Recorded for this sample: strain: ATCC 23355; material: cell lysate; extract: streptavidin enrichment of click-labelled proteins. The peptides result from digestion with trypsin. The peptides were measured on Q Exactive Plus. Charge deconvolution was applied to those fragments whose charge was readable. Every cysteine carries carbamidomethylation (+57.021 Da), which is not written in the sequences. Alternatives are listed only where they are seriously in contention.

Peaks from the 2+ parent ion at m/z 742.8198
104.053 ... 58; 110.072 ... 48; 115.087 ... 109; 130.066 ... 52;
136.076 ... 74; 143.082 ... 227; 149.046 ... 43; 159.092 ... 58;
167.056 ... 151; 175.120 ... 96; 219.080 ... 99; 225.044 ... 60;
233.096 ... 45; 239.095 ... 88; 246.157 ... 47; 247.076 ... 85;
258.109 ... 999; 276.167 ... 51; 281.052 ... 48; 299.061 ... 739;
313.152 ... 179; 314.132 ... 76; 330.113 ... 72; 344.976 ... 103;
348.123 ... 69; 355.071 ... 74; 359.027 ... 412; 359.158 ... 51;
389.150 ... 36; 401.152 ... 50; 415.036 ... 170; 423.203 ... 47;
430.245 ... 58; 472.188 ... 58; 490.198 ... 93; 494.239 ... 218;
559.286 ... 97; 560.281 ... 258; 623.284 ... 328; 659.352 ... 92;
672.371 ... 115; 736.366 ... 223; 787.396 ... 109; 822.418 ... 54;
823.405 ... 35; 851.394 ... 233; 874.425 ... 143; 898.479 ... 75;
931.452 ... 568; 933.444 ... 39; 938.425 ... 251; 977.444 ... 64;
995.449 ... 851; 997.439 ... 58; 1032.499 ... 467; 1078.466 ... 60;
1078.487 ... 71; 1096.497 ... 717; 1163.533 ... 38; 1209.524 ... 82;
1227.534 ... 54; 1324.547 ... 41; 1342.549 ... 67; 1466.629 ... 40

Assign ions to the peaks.
175.12 → y(1) +R
276.17 → y(2) +T
423.20 → y(3) +M[Oxidation]
494.24 → y(4) +A
623.28 → y(5) +E
736.37 → y(6) +I
851.39 → y(7) +D
938.43 → y(8) +S
995.45 → y(9) +G
1096.50 → y(10) +T
1227.53 → y(11) +M
143.08 → b(2) +AA
258.11 → b(3) +D
389.15 → b(4) +M
490.20 → b(5) +T
430.25 → y(4)-CH4SO
559.29 → y(5)-CH4SO
672.37 → y(6)-CH4SO
787.40 → y(7)-CH4SO
874.43 → y(8)-CH4SO
931.45 → y(9)-CH4SO
977.44 → y(9)-H2O
1032.50 → y(10)-CH4SO
1078.49 → y(10)-H2O
1163.53 → y(11)-CH4SO
1209.52 → y(11)-H2O
1324.55 → y(12)-H2O
472.19 → b(5)-H2O
115.09 → a(2)
219.08 → internal AM[Oxidation]
233.10 → internal MT
247.08 → internal DM
330.11 → internal DMT-H2O
348.12 → internal DMT
104.05 → M immonium

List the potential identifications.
{"AADMTGSDIEAM[Oxidation]TR": "confident"}

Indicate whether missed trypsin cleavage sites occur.
No missed cleavages.